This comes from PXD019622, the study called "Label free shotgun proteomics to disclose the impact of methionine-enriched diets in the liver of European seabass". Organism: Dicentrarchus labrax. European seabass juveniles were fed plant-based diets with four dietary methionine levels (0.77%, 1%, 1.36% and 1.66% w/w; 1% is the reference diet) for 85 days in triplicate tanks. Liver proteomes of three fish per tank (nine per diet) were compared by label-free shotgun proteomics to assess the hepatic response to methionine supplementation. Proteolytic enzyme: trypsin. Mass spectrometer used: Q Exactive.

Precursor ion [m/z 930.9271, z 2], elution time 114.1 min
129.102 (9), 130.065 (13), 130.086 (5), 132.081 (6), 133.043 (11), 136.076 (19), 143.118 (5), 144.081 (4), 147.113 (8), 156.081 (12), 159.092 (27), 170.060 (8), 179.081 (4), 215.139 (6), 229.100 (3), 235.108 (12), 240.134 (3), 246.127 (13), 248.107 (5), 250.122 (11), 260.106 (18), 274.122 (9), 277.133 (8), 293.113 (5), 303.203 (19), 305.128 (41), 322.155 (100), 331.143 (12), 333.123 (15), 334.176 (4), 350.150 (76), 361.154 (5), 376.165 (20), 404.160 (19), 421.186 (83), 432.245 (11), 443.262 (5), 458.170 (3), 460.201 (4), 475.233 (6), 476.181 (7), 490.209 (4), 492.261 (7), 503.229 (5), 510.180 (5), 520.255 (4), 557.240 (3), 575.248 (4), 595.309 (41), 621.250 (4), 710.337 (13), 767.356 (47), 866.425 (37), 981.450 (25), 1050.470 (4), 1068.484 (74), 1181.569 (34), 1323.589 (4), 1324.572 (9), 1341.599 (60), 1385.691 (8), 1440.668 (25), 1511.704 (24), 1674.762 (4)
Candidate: WYAVC(cam)LSDVGDYEGVK
Confidence: very strong, 99%
Could also be: -
Modifications: carbamidomethylation on C5; Molecular formula: C84H121N19O27S; Theoretical neutral mass: 1859.8400 Da; Backbone bonds with an ion: 14 of 15; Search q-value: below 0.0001; Measured neutral mass: 1859.840 Da
Fragment ions:
  322.155 a2
  421.186 b3
  350.150 b2
  1068.484 y10
  1341.599 y12
  767.356 y7
  595.309 y5
  866.425 y8
  1181.569 y11
  159.092 immonium W
  1440.668 y13
  981.450 y9
  1511.704 y14
  136.076 immonium Y
  303.203 y3
  260.106 internal VC(cam)
  710.337 y6
  246.127 internal C(cam)L-28
  331.143 internal AVC(cam)
  235.108 internal YA
  133.043 immonium C(cam)
  432.245 y4
  1324.572 y12-17
  274.122 internal C(cam)L
  129.102 y1-18
  147.113 y1
  492.261 a4
  476.181 internal C(cam)LSD
  361.154 internal C(cam)LS
  130.086 y1-17
  293.113 internal YE
  334.176 internal YAV
  1323.589 y12-18
  520.255 b4
  1050.470 y10-18
  1674.762 y15